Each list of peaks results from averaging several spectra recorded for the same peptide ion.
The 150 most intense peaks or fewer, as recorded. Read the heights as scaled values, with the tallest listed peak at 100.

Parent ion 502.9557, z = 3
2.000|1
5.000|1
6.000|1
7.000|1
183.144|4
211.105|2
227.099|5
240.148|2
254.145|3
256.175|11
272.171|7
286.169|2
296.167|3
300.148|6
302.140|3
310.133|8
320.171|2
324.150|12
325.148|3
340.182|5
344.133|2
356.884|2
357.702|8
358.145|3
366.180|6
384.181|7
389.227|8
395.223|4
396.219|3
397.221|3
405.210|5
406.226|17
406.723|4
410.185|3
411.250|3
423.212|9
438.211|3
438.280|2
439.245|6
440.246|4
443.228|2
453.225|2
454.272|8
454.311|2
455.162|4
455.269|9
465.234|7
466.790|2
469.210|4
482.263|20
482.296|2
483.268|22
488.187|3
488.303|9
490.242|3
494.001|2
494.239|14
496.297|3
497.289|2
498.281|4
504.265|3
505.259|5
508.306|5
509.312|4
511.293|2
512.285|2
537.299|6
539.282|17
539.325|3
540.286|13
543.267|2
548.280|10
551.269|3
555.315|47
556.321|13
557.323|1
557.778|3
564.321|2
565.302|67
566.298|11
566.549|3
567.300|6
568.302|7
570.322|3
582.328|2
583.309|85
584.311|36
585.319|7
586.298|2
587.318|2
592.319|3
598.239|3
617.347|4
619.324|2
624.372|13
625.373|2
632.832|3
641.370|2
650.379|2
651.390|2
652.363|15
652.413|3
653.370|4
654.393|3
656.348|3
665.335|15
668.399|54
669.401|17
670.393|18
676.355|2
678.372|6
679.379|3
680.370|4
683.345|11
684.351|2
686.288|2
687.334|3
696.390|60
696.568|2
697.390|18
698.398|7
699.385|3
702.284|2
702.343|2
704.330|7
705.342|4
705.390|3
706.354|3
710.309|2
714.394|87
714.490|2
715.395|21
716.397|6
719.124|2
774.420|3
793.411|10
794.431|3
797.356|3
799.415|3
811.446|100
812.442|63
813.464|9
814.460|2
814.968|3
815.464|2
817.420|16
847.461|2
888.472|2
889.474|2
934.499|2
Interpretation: RVPETLPPEVLEK - 0.99
Theoretical neutral mass: 1505.8453 Da; Explained intensity: 66%; Bond coverage: 8 of 12; Residues whose order the peaks leave open: R1-V2, P3-E4, L11-K13
Ion assignments: 227.10 int PE; 256.18 b(2); 324.15 int PPE; 325.15 int PPE isotope; 340.18 b(6)-17^2; 357.70 y(6)^2; 389.23 y(3); 406.23 y(7)^2; 406.72 y(7)^2 isotope; 423.21 int PPEV; 439.25 int PEVL; 454.27 a(4); 465.23 b(4)-17; 482.26 b(4); 488.30 y(4); 497.29 prec-17^3; 555.32 a(5); 556.32 a(5) isotope; 557.32 a(5) 2nd isotope; 565.30 b(5)-18; 566.30 b(5)-17; 567.30 b(5)-17 isotope; 583.31 b(5); 584.31 b(5) isotope; 585.32 b(5) 2nd isotope; 617.35 y(5); 665.34 int PPEVLE; 668.40 a(6); 669.40 a(6) isotope; 678.37 b(6)-18; 679.38 b(6)-18 isotope; 696.39 b(6); 697.39 b(6) isotope; 698.40 b(6) 2nd isotope; 714.39 y(6); 715.40 y(6) isotope; 716.40 y(6) 2nd isotope; 794.43 y(7)-17; 811.45 y(7); 812.44 y(7) isotope

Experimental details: Sample from Zea mays. Peptides were fragmented with CID.